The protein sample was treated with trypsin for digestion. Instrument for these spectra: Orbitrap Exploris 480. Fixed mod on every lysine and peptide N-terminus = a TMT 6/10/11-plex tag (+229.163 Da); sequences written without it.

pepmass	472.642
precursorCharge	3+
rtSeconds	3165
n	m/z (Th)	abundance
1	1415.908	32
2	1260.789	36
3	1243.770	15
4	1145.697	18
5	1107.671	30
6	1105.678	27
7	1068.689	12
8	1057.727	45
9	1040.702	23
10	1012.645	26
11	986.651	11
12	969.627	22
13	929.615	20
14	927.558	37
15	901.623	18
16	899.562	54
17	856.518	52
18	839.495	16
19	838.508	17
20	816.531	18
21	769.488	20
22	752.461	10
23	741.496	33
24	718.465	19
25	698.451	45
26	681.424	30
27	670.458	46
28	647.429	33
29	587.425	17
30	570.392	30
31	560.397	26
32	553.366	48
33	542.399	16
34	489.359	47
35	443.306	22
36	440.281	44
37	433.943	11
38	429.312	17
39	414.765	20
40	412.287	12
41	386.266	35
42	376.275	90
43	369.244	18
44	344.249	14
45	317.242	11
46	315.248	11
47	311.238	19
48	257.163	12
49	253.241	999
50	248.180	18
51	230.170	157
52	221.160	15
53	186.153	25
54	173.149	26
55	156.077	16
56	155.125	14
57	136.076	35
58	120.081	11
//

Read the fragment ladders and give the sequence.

Charge 3+ and m/z 472.642 put the neutral mass of the precursor at 1414.904 Da.

y ions read from the C-terminal end; the starting point is water plus a proton (19.018):
y1 376.275: +357.257 = K(+229.16)
y2 489.359: +113.084 = L/I
y3 560.397: +71.038 = A
y4 647.429: +87.032 = S
y5 718.465: +71.036 = A
End of the y ladder to MH+: 697.45 = a gap (residues unknown)

b ladder, starting at 1.007 for a proton, read from the N-terminus:
b 570.392: +569.385 = a gap (residues unknown)
b 698.451: +128.059 = Q
b 769.488: +71.037 = A
b 856.518: +87.030 = S
b 927.558: +71.040 = A
Remaining mass between the last b ion and MH+ - H2O: 470.34 = a gap that may be K(+229.16) + L/I (this step gives no order)

Reading, N- to C-terminus: <569.385>QASALK (unresolved stretches are given as masses). I and L are not distinguished.

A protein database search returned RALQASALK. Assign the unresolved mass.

[TMT6plex]-RAL weighs 569.385, for the gap of 569.385.
Whole peptide: calculated 1414.903 Da, measured 1414.904.

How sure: 99%
Ion assignments: 230.170 tag ion | 376.275 y1+ | 414.765 y6-H2O++ | 429.312 a2+ | 440.281 b2-NH3+ | 489.359 y2+ | 542.399 a3+ | 553.366 b3-NH3+ | 560.397 y3+ | 570.392 b3+ | 647.429 y4+ | 670.458 a4+ | 681.424 b4-NH3+ | 698.451 b4+ | 718.465 y5+ | 741.496 a5+ | 752.461 b5-NH3+ | 769.488 b5+ | 838.508 b6-H2O+ | 839.495 b6-NH3+ | 856.518 b6+ | 899.562 a7+ | 927.558 b7+ | 1415.908 precursor+